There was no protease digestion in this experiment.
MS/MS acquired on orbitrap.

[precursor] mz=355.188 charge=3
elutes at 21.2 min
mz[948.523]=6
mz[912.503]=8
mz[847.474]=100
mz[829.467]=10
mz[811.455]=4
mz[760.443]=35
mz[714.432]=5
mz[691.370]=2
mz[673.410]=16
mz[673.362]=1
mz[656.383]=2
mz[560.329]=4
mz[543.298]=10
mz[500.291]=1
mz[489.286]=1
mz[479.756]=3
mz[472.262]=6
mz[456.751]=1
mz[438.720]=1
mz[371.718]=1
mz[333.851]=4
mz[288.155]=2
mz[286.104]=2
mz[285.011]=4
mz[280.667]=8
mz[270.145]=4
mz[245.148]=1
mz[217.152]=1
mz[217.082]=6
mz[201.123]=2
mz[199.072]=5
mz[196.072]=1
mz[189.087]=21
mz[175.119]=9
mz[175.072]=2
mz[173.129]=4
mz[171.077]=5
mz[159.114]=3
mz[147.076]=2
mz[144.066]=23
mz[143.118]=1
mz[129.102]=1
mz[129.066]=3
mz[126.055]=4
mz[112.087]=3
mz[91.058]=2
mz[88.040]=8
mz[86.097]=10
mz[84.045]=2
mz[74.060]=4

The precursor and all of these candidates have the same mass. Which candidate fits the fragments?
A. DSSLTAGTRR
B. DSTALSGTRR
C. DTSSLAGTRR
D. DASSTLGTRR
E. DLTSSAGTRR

Answer: C
The b and y ions that match come to 6 for A, 5 for B, 10 for C, 4 for D and 6 for E.

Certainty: 99%
Peaks accounted for:
ion	m/z
Imm-T	74.060
Imm-L/I	86.097
a1	88.040
Imm-R-NH3	112.087
AG internal	129.066
SS-CO internal	147.076
SL-CO internal	173.129
SS internal	175.072
y1	175.119
a2	189.087
b2-H2O	199.072
SL internal	201.123
b2	217.082
y4++	245.148
SSL-H2O internal	270.145
y5++	280.667
b3-H2O	286.104
SSL internal	288.155
y7-H2O++	371.718
y4-NH3	472.262
y4	489.286
y5-NH3	543.298
y5	560.329
y6-NH3	656.383
y6	673.410
y7	760.443
y8-H2O	829.467
y8	847.474
y9	948.523